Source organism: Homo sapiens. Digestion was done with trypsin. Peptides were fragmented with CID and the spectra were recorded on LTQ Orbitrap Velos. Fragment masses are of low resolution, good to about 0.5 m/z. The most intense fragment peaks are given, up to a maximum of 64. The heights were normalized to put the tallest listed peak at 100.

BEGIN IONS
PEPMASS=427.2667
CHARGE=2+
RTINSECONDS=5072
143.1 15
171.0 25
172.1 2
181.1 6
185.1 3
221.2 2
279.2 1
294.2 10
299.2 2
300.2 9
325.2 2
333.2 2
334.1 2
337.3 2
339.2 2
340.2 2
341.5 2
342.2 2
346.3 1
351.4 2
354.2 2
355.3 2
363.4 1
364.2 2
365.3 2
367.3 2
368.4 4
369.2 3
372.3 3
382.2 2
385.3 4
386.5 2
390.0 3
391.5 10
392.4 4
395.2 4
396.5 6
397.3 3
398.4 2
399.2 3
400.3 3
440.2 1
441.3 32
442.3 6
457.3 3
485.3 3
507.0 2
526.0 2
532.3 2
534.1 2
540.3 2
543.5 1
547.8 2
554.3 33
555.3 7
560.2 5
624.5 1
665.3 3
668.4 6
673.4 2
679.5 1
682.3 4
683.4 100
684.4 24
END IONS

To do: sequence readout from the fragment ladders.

Neutral precursor mass: 852.519 Da, from m/z 427.2667 at charge 2+.

y ions in order from the C-terminus, measured from water plus a proton (19.018):
y ion 181.1: +162.1 = a stretch of undetermined residues
y ion 294.2: +113.1 = L/I
y ion 441.3: +147.1 = F
y ion 554.3: +113.0 = L/I
y ion 683.4: +129.1 = E
Between the last y ion and the whole peptide (MH+): 170.1 = a gap that may be A + V, or G + L/I (this step gives no order)

Reading from the N-terminal end, the b series starts at a proton (1.007):
b2 171.0: +170.0 = a gap that may be A + V, or G + L/I (this step gives no order)
b3 300.2: +129.2 = E
b5 560.2: +260.0 = a gap that may be E + M, or F + L/I, or L/I + M(+15.99), or P + Y (this step gives no order)
MH+ - H2O - last b ion: 275.3 = a gap that may be C(+57.02) + D, or F + K/Q, or K/Q + M(+15.99) (this step gives no order)

That gives {170.0}ELFL{162.1}; these steps do not settle the rest. L = Leu or Ile.

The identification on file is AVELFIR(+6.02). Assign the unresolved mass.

170.0 Da is AV, whose residues add up to 170.106.
162.1 Da is R(+6.02), whose residues add up to 162.121.
Peptide mass: 852.516 Da (calculated).

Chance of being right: 99%
Fragment annotation:
  143.1 a2+
  171.0 b2+
  181.1 y1+
  294.2 y2+
  300.2 b3+
  342.2 y5++
  391.5 y6++
  395.2 b4-H2O+
  441.3 y3+
  442.3 y3+ isotope
  554.3 y4+
  555.3 y4+ isotope
  560.2 b5+
  665.3 y5-H2O+
  683.4 y5+
  684.4 y5+ isotope